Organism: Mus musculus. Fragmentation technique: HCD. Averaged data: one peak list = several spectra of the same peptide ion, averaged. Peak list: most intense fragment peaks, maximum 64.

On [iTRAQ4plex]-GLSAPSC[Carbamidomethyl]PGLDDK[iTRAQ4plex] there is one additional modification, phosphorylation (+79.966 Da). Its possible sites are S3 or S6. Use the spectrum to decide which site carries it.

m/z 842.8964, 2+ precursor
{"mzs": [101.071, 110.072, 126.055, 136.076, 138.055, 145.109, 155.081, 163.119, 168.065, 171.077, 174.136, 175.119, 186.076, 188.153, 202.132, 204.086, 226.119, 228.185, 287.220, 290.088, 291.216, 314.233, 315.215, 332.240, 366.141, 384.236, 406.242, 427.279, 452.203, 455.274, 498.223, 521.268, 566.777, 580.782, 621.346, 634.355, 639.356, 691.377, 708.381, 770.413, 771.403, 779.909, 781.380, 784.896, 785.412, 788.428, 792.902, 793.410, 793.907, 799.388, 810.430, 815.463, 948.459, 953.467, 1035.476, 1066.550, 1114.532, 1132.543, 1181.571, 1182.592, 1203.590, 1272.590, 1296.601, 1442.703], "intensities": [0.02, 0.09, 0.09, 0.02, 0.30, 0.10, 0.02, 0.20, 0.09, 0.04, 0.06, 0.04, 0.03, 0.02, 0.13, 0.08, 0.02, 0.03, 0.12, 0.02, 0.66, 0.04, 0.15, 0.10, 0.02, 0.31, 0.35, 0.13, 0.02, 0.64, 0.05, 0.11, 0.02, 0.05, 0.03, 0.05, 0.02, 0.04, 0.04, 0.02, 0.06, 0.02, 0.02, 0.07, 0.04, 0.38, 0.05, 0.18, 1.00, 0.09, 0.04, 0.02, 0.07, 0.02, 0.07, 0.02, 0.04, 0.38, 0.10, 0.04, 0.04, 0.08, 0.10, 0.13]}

The site of modification is S3; the peptide is [iTRAQ4plex]-GLS[Phospho]APSC[Carbamidomethyl]PGLDDK[iTRAQ4plex]. On the basis of y9++ at 566.777, y9 at 1132.543 and y10 at 1203.590, the site that fits is S3, not S6.

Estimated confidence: secure, 99%
Ions assigned: 145.109 = tag ion | 155.081 = PG internal | 174.136 = a1 | 202.132 = b1 | 287.220 = a2 | 291.216 = y1 | 315.215 = b2 | 384.236 = b3-H3PO4 | 406.242 = y2 | 455.274 = b4-H3PO4 | 498.223 = PGLDD internal | 521.268 = y3 | 566.777 = y9++ | 634.355 = y4 | 639.356 = b6-H3PO4 | 691.377 = y5 | 770.413 = y6-H2O | 771.403 = y6-NH3 | 788.428 = y6 | 793.907 = parent-H3PO4++ | 799.388 = b7-H3PO4 | 948.459 = y7 | 953.467 = b9-H3PO4 | 1066.550 = b10-H3PO4 | 1114.532 = y9-H2O | 1132.543 = y9 | 1181.571 = b11-H3PO4 | 1182.592 = b11-H3PO4 isotope | 1203.590 = y10 | 1272.590 = y11-H3PO4 | 1296.601 = b12-H3PO4